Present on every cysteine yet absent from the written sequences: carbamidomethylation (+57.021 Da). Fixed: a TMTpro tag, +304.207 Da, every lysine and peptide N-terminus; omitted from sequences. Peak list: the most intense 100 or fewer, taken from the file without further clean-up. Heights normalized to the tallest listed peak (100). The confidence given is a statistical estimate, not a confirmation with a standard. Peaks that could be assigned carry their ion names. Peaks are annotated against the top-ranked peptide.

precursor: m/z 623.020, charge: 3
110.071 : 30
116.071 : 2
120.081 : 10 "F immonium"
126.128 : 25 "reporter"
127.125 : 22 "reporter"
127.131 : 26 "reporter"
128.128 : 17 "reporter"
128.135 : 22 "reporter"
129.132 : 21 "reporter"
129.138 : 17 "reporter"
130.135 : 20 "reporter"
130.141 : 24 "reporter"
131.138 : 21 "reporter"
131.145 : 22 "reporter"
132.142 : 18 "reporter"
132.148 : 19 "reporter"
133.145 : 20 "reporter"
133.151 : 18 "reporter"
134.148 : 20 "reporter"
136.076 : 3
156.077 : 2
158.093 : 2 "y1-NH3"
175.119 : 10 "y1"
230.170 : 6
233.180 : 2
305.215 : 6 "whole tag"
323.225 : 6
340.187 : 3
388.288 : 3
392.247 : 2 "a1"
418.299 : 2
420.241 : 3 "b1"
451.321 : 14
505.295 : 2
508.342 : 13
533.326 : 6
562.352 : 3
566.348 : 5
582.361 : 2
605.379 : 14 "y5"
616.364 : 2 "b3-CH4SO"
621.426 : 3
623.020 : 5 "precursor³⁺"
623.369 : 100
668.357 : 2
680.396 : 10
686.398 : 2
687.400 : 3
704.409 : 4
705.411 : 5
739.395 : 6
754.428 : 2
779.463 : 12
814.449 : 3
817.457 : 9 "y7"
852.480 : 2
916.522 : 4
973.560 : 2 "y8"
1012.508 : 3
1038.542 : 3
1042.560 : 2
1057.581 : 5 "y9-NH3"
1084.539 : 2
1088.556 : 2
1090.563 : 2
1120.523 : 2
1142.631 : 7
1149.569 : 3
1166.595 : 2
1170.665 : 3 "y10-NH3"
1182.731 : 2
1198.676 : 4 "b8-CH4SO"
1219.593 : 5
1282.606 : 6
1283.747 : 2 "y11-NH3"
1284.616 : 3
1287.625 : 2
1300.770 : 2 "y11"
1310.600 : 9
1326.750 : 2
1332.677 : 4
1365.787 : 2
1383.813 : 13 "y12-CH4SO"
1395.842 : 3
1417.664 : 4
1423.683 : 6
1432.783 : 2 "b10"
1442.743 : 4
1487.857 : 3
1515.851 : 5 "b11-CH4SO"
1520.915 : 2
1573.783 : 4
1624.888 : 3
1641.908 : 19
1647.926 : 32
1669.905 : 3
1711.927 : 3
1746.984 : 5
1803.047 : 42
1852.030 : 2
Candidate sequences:
#1 DM[+15.9949]IITRPDIGFLR (confidence 0.90)
Chemical formula: C77[13C]7H140N20[15N]2O23S
Monoisotopic mass: 1866.0358 Da
Backbone bonds with an ion: 7 of 12
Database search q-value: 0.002
Measured neutral mass: 1866.038 Da
Stretches of unproven order: I3-T5, P7-D8, I9-G10, F11-L12

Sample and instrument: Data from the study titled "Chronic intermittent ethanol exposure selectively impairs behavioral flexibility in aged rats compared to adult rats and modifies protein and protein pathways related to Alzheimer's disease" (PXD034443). Species of origin: Rattus norvegicus. Sample details: material: hippocampus; time: young adult (8 weeks old at start); tmt mix: ethanol gavage and water gavage rats; fraction: 5. Cleaved with trypsin. Measured on Q Exactive HF.